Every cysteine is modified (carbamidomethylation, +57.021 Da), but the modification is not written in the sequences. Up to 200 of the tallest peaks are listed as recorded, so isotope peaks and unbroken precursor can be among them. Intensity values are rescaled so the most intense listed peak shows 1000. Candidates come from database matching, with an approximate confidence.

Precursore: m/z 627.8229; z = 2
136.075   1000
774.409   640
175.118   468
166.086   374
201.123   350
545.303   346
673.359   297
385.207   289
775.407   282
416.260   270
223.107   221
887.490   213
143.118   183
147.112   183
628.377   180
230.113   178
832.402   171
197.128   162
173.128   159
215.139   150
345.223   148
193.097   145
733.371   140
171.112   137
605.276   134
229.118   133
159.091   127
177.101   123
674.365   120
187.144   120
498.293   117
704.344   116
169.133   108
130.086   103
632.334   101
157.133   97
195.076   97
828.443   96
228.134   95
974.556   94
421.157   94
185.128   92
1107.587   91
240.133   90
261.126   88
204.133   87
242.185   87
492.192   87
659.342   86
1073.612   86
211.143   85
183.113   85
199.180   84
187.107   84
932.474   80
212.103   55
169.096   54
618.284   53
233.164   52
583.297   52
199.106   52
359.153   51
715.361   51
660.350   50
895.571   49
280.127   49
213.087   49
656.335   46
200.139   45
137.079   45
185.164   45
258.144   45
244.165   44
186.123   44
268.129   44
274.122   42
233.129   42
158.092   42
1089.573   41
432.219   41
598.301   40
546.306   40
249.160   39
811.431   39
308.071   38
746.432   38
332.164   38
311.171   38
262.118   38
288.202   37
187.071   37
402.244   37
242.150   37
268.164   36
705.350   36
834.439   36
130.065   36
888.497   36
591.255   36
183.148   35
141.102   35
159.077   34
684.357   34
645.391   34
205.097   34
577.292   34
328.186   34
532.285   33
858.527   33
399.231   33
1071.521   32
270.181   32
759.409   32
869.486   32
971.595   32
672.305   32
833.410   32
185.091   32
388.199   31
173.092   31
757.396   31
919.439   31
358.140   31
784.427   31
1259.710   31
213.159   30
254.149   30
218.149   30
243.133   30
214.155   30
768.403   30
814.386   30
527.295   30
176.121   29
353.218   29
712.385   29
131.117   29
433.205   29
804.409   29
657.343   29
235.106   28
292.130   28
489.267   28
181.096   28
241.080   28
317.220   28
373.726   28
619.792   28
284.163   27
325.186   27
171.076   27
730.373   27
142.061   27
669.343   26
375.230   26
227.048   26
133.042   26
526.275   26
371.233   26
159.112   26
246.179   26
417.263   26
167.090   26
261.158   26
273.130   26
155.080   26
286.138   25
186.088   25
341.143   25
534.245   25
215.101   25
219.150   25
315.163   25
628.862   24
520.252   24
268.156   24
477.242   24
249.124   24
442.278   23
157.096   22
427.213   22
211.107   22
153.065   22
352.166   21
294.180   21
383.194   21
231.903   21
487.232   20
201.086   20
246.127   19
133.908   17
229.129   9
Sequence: TQEKIDIFGGF, probability 90%
Formula: C58H87N13O18; Monoisotopic mass: 1253.6292 Da; Intensity explained: 9%; Bonds covered: 8 of 10; From protein: Uncharacterized protein (PTTT1_LOCUS26435, A0A8J9X7I4); Protein positions: 314-324; Observed mass: 1253.631 Da; Stretches of unproven order: K4-D6
Peaks accounted for:
166.09: y1
223.11: y2
230.11: b2
828.44: b7
212.10: b2-H2O
359.15: b3
715.36: b6
280.13: y3
213.09: b2-NH3
262.12: y3-H2O
205.10: y2-H2O
577.29: y10(2+)
167.09: y1 13C
341.14: b3-H2O

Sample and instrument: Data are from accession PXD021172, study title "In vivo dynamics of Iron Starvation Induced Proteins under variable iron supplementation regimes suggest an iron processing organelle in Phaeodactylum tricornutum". Sample source (organism): Phaeodactylum tricornutum. The sample: material: cells. Digestion protease: trypsin. Instrument: Q Exactive Plus.